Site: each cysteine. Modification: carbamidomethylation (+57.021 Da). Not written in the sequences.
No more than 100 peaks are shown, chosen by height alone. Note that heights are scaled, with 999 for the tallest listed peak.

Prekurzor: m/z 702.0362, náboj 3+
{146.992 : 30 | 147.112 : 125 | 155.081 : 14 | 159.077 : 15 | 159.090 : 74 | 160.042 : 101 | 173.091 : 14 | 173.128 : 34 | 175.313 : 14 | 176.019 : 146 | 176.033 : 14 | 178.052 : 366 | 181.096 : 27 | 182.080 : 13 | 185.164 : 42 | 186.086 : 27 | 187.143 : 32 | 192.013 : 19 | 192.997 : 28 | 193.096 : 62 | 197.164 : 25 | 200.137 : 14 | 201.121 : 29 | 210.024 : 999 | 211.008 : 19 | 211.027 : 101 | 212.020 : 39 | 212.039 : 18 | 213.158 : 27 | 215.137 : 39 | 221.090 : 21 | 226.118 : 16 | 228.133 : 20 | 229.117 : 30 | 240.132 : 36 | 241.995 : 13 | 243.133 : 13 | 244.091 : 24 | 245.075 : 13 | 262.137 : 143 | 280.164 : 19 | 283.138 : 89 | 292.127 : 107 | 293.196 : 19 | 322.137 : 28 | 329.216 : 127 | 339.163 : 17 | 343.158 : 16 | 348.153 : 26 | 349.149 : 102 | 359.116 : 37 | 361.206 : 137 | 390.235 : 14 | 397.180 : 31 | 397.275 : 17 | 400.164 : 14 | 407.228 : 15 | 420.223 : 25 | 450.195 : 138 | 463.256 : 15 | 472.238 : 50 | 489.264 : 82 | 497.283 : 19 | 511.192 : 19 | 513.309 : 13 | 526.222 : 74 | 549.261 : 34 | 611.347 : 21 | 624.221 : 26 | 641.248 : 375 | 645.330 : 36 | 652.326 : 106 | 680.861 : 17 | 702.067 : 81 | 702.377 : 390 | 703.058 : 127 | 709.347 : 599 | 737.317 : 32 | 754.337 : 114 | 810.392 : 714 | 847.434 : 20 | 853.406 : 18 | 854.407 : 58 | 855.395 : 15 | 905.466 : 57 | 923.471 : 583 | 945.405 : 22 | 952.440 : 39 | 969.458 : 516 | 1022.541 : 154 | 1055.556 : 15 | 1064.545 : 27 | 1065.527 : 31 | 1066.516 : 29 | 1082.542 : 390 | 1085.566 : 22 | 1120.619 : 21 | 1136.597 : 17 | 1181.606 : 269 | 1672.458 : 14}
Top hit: KSLPGQNEDLVLTGYQVDK [very strong]
Formula: C92H150N24O32
Calculated monoisotopic mass: 2103.0848 Da
Explained intensity: 61%
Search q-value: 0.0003
Source protein: Cystatin-A (CSTA, P01040)
Protein positions: 71-89
Measured neutral mass: 2103.087 Da
Peptide ends: one end was not made by the enzyme
Labelled peaks:
147.11: y1
155.08: internal PG
159.08: internal TG
173.13: internal SL-CO
185.16: internal LV-CO
186.09: internal GQ
187.14: internal LT-CO
193.10: internal GY-CO
200.14: internal QV-CO
201.12: internal SL
213.16: internal LV
215.14: internal LT
221.09: internal GY
228.13: internal QV
229.12: internal DL
244.09: internal NE
245.08: internal ED
262.14: y2
283.14: internal PGQ
292.13: internal YQ
322.14: internal TGY
329.22: b3
343.16: internal QVD
349.15: internal GYQ
359.12: internal NED
361.21: y3
397.18: internal PGQN
450.20: internal TGYQ
472.24: y4-NH3
489.26: y4
526.22: internal PGQNE
611.35: b6
641.25: internal PGQNED
652.33: y5
709.35: y6
810.39: y7
905.47: y8-H2O
923.47: y8
952.44: b9-NH3
969.46: b9
1022.54: y9
1082.54: b10
1181.61: b11

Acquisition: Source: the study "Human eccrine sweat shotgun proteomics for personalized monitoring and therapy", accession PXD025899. The sample originates from Homo sapiens. Digestion enzyme: trypsin. MS/MS acquired on Q Exactive Plus. Note that fragments of known charge are reported as if singly charged.